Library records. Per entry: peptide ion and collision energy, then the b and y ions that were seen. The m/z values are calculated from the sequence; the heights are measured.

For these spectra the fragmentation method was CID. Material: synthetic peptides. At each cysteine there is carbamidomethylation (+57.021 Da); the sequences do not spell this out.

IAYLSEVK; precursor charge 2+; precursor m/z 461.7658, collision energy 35
738.40 : 100.0 y6, 185.13 : 23.5 b2,
575.34 : 18.3 y5, 809.44 : 17.4 y7,
348.19 : 15.5 b3, 246.18 : 9.7 y2,
369.71 : 7.3 y6^2+, 677.35 : 3.4 b6,
375.22 : 3.3 y3, 776.42 : 2.3 b7,
548.31 : 2.0 b5, 147.11 : 1.6 y1,
405.22 : 0.5 y7^2+, 288.17 : 0.4 y5^2+

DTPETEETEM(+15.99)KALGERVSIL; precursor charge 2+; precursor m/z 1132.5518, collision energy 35
1075.04 : 100.0 y19^2+, 1024.51 : 56.7 y18^2+,
773.45 : 35.5 y7, 957.57 : 32.2 y9,
1067.00 : 30.2 b19^2+, 886.54 : 24.5 y8,
911.47 : 15.0 y16^2+, 587.39 : 12.2 y5,
1085.67 : 11.8 y10, 966.95 : 7.6 b17^2+,
1010.46 : 7.5 b18^2+, 917.41 : 7.4 b16^2+,
1032.40 : 6.7 b9, 716.43 : 5.5 y6,
802.31 : 4.7 b7, 903.36 : 3.9 b8,
975.99 : 3.0 y17^2+, 673.27 : 2.9 b6,
796.42 : 2.7 y14^2+, 746.33 : 2.0 b13^2+,
731.90 : 1.6 y13^2+, 681.38 : 1.6 y12^2+,
443.18 : 1.5 b4, 543.34 : 1.3 y10^2+,
616.86 : 1.2 y11^2+, 544.22 : 1.2 b5,
839.36 : 1.0 b15^2+, 654.27 : 0.5 b11^2+,
431.29 : 0.2 y4, 332.22 : 0.1 y3

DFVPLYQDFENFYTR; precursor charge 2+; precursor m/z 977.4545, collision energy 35
796.87 : 100.0 y12^2+, 846.41 : 7.8 y13^2+,
1592.74 : 7.0 y12, 1219.54 : 5.6 y9,
1091.48 : 4.4 y8, 1382.60 : 3.3 y10,
700.34 : 2.9 y5, 735.37 : 2.7 b6,
439.23 : 2.0 y3, 586.30 : 1.8 y4,
829.38 : 1.7 y6, 863.43 : 1.5 b7,
362.17 : 1.3 b3, 1254.57 : 1.2 b10,
1515.68 : 1.1 b12, 1125.53 : 1.0 b9,
572.31 : 0.8 b5, 1678.74 : 0.7 b13,
1368.61 : 0.7 b11, 691.80 : 0.5 y10^2+,
1495.69 : 0.4 y11, 459.22 : 0.3 b4,
1779.79 : 0.3 b14, 276.17 : 0.2 y2,
919.94 : 0.2 y14^2+, 748.35 : 0.1 y11^2+,
1691.81 : 0.1 y13, 546.24 : 0.1 y8^2+,
978.46 : 0.1 b8, 610.27 : 0.1 y9^2+,
976.45 : 0.1 y7

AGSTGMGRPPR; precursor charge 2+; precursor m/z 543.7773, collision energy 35
718.33 : 100.0 b8, 369.22 : 91.2 y3,
508.26 : 28.1 y10^2+, 479.75 : 12.5 y9^2+,
175.12 : 9.3 y1, 436.23 : 9.2 y8^2+,
582.35 : 7.1 y5, 385.71 : 6.7 y7^2+,
770.41 : 6.3 y7, 357.20 : 4.4 y6^2+,
505.21 : 3.9 b6, 272.17 : 3.7 y2,
713.39 : 3.4 y6, 291.68 : 3.1 y5^2+,
912.44 : 2.6 b10, 216.10 : 2.2 b3,
456.72 : 2.1 b10^2+, 815.38 : 1.9 b9,
408.20 : 1.9 b9^2+, 374.17 : 1.2 b5,
871.46 : 1.1 y8, 359.67 : 1.1 b8^2+,
317.15 : 0.9 b4, 958.49 : 0.5 y9

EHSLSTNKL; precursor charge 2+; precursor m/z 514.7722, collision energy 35
762.44 : 100.0 y7, 449.22 : 57.7 b8^2+,
562.32 : 51.7 y5, 267.11 : 34.5 b2,
675.40 : 25.5 y6, 450.25 : 23.2 y8^2+,
769.35 : 17.2 b7, 475.29 : 16.6 y4,
260.20 : 8.6 y2, 374.24 : 7.9 y3,
354.14 : 7.8 b3, 467.22 : 7.3 b4,
897.44 : 5.9 b8, 554.26 : 5.9 b5,
655.30 : 4.6 b6, 328.16 : 1.4 b6^2+,
899.49 : 0.7 y8, 381.72 : 0.7 y7^2+,
277.63 : 0.2 b5^2+, 338.21 : 0.1 y6^2+

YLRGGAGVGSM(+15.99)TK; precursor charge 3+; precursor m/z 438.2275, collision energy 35
539.25 : 100.0 y5, 387.72 : 48.7 b8^2+,
675.36 : 25.7 b7, 482.23 : 8.9 y4,
270.13 : 8.6 y5^2+, 618.34 : 8.0 b6,
518.76 : 6.4 y11^2+, 319.66 : 5.9 y6^2+,
774.43 : 5.7 b8, 416.23 : 4.0 b9^2+,
348.17 : 3.2 y7^2+, 575.31 : 2.9 y12^2+,
338.18 : 2.9 b7^2+, 638.32 : 2.5 y6,
395.20 : 2.3 y3, 309.67 : 1.5 b6^2+,
695.34 : 1.5 y7, 533.26 : 1.1 b11^2+,
277.15 : 1.1 b2, 248.16 : 0.9 y2,
547.30 : 0.8 b5, 241.62 : 0.8 y4^2+,
583.78 : 0.6 b12^2+, 459.74 : 0.6 b10^2+,
383.69 : 0.6 y8^2+, 490.28 : 0.5 b4,
147.11 : 0.3 y1, 412.20 : 0.2 y9^2+,
831.45 : 0.2 b9, 433.26 : 0.2 b3,
274.15 : 0.1 b5^2+, 766.38 : 0.1 y8,
217.13 : 0.1 b3^2+, 918.48 : 0.1 b10,
198.10 : 0.1 y3^2+

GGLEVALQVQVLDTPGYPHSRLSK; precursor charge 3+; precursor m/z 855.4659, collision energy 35
1055.08 : 100.0 y19^2+, 1019.56 : 62.9 y18^2+,
1104.61 : 50.2 y20^2+, 963.02 : 49.3 y17^2+,
898.99 : 33.9 y16^2+, 824.47 : 14.6 y7,
785.42 : 12.1 y14^2+, 735.89 : 11.0 y13^2+,
571.31 : 10.4 y10^2+, 679.35 : 9.7 y12^2+,
640.37 : 9.2 b7, 768.43 : 9.0 b8,
621.83 : 8.6 y11^2+, 1169.13 : 7.3 y21^2+,
456.25 : 6.9 b5, 527.28 : 6.4 b6,
867.49 : 6.1 b9, 1242.66 : 5.7 y11,
1209.64 : 4.7 b23^2+, 995.55 : 4.4 b10,
412.74 : 4.1 y7^2+, 1094.62 : 4.0 b11,
1031.53 : 3.9 b20^2+, 727.42 : 3.9 y6,
987.54 : 3.5 y8, 1109.58 : 3.2 b21^2+,
1322.73 : 3.1 b13, 1207.70 : 3.0 b12,
1166.13 : 2.8 b22^2+, 357.18 : 2.7 b4,
590.36 : 2.1 y5, 1423.78 : 1.8 b14,
1141.61 : 1.4 y10, 522.78 : 1.3 y9^2+,
503.33 : 1.2 y4, 364.21 : 1.1 y6^2+,
1225.67 : 1.0 y22^2+, 494.27 : 0.9 y8^2+,
1740.92 : 0.8 b17, 849.45 : 0.6 y15^2+,
1470.77 : 0.4 y13, 1044.56 : 0.3 y9,
347.23 : 0.3 y3, 252.17 : 0.3 y4^2+,
1577.85 : 0.2 b16, 1357.69 : 0.2 y12

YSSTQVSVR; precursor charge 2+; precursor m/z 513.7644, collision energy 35
776.43 : 100.0 y7, 361.22 : 63.5 y3,
460.29 : 62.4 y4, 251.10 : 38.4 b2,
588.35 : 33.8 y5, 689.39 : 26.6 y6,
567.24 : 16.4 b5, 863.46 : 16.1 y8,
666.31 : 16.1 b6, 274.19 : 15.2 y2,
388.72 : 9.9 y7^2+, 175.12 : 9.1 y1,
753.34 : 4.6 b7, 439.18 : 4.3 b4,
852.41 : 3.4 b8, 294.68 : 3.2 y5^2+,
432.23 : 2.6 y8^2+, 345.20 : 2.0 y6^2+,
338.13 : 1.8 b3